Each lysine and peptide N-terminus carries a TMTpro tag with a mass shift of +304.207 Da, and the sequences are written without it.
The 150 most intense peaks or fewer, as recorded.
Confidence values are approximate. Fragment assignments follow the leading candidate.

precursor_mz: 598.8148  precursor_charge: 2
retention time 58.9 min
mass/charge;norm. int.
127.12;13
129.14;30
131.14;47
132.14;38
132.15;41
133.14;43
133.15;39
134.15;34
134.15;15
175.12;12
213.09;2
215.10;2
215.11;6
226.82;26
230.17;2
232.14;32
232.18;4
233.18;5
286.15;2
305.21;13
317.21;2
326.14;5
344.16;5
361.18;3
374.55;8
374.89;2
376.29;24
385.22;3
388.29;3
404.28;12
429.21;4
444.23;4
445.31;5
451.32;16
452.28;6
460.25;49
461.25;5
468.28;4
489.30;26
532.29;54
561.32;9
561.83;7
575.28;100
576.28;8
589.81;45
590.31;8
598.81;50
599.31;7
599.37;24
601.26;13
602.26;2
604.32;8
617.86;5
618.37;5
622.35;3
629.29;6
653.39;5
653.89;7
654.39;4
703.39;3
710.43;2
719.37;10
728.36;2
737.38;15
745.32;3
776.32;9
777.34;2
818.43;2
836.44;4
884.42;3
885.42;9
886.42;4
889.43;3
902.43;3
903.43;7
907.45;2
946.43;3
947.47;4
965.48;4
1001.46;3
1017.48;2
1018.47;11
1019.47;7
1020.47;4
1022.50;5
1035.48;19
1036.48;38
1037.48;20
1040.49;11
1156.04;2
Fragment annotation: 175.12 y1 +R | 232.14 y2 +G | 361.18 y3 +E | 460.25 y4 +V | 575.28 y5 +D | 404.28 b1 +V | 622.35 b2 +W[Dioxidation] | 737.38 b3 +D | 836.44 b4 +V | 965.48 b5 +E | 1022.50 b6 +G | 215.11 y2-NH3 | 344.16 y3-NH3 | 776.32 y6-NH3 | 719.37 b3-H2O | 818.43 b4-H2O | 947.47 b5-H2O | 376.29 a1 | 589.81 precursor-H2O 2+ | 598.81 precursor 2+ | 215.10 int. DV | 305.21 intact tag | 127.12 reporter ion | 129.14 reporter ion | 131.14 reporter ion | 132.14 reporter ion | 132.15 reporter ion | 133.14 reporter ion | 133.15 reporter ion | 134.15 reporter ion | 134.15 reporter ion | 461.25 y4 isotope | 576.28 y5 isotope | 590.31 precursor-H2O 2+ isotope | 599.31 precursor 2+ isotope
Suggested sequence: VW[Dioxidation]DVEGR, 0.90
Modified residues: dioxidation on W2
Elemental formula: C46[13C]7H82N12[15N]2O17
Monoisotopic mass: 1195.6158 Da
Mass error: -0.6 ppm
Intensity explained: 63%
Bond coverage: 6 of 6
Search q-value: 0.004
Precursor neutral mass: 1195.615 Da

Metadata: The digesting enzyme was trypsin. Mass spectrometer used: Orbitrap Fusion Lumos.